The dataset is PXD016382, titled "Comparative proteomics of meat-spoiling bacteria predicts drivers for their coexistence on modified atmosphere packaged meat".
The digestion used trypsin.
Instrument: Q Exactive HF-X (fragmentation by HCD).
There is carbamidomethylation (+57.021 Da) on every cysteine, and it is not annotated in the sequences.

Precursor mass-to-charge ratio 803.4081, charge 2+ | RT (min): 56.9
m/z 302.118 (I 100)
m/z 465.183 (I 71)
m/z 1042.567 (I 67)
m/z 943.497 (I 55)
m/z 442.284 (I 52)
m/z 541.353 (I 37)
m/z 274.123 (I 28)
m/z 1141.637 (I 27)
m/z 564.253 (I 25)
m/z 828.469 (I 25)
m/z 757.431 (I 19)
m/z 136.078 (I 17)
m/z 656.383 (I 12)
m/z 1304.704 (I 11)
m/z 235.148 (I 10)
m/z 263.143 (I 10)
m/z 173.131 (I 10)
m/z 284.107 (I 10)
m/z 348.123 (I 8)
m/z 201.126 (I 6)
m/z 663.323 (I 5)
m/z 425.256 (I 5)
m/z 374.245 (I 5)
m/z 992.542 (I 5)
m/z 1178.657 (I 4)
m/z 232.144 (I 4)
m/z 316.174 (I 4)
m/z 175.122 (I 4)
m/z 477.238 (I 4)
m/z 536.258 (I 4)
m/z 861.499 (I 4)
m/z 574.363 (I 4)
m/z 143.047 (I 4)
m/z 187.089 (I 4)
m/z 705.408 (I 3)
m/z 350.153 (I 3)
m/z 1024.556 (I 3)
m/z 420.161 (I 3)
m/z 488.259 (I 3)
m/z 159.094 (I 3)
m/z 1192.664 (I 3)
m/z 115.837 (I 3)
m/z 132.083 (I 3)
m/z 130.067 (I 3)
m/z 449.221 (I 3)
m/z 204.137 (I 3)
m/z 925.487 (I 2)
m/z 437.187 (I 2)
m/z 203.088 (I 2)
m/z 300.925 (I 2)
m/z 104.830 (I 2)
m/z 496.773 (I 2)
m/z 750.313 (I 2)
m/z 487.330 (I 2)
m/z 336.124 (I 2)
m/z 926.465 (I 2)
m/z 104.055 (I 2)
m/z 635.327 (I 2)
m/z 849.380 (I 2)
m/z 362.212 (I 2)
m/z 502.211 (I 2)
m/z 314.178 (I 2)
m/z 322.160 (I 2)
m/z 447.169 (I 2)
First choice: DWYVVDATDVPLGR [0.99]
Modifications: none
Calculated monoisotopic mass: 1604.7835 Da
Precursor mass error: +11.3 ppm
Source protein: Large ribosomal subunit protein uL13 (rplM, A0A1D2KUI6)
Residues: 15-28
Organism: Brochothrix thermosphacta
Stretches of unproven order: D1-W2, P11-L12
Matched peaks: 136.078 -> immonium Y | 159.094 -> immonium W | 175.122 -> y1 | 232.144 -> y2 | 235.148 -> int. YV-CO | 263.143 -> int. YV | 274.123 -> a2 | 284.107 -> b2-H2O | 302.118 -> b2 | 314.178 -> int. VVD | 322.160 -> int. WY-CO | 350.153 -> int. WY | 362.212 -> int. YVV | 425.256 -> y4-NH3 | 437.187 -> a3 | 442.284 -> y4 | 447.169 -> b3-H2O | 449.221 -> int. WYV | 465.183 -> b3 | 477.238 -> int. YVVD | 536.258 -> a4 | 541.353 -> y5 | 564.253 -> b4 | 635.327 -> a5 | 656.383 -> y6 | 663.323 -> b5 | 757.431 -> y7 | 828.469 -> y8 | 925.487 -> y9-H2O | 926.465 -> y9-NH3 | 943.497 -> y9 | 1024.556 -> y10-H2O | 1042.567 -> y10 | 1141.637 -> y11 | 1304.704 -> y12